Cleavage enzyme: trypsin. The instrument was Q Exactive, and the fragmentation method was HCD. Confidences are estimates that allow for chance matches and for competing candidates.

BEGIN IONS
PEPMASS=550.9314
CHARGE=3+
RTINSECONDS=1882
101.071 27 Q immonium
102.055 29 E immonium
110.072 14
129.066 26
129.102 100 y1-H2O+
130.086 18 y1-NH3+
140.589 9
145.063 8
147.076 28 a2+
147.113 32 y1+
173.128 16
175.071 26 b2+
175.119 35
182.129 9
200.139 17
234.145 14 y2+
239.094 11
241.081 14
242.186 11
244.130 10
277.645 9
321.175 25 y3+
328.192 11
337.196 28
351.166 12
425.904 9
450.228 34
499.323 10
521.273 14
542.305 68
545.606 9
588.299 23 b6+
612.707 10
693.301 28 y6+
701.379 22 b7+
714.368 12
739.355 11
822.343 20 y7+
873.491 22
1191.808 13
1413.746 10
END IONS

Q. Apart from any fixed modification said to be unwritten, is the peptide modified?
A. None.

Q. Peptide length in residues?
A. 15 residues long.

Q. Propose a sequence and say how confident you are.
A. SSIKDGLQENEESSK
Est. probability: 99%

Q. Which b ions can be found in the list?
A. b2, b6 and b7.

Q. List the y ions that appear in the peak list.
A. y1, y2, y3, y6 and y7.

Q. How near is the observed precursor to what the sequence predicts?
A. We calculate m/z 550.9321, so the error is -1.2 ppm.

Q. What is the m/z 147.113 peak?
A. What appears at m/z 147.113 is y1+, namely the last residue (K), charge 1+.